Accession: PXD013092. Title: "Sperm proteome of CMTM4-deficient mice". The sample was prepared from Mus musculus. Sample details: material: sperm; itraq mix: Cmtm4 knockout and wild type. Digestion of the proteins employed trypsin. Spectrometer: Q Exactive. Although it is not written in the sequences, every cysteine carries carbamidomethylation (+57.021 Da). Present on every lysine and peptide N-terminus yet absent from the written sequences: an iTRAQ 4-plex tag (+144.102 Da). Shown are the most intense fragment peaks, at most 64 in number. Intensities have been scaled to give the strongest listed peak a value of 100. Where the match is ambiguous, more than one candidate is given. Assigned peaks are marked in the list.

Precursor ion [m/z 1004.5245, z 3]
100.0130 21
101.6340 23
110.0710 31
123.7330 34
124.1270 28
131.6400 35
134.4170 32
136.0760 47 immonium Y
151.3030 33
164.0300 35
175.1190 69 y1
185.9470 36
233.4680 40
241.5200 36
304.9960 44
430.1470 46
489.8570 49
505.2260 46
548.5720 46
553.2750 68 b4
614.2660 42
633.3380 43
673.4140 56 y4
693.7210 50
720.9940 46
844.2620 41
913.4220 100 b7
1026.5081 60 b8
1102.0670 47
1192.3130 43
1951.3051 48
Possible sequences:
1. SSYATCVLVSEENTNAIIIEPEKR | 60%
Neutral mass: 3010.552 Da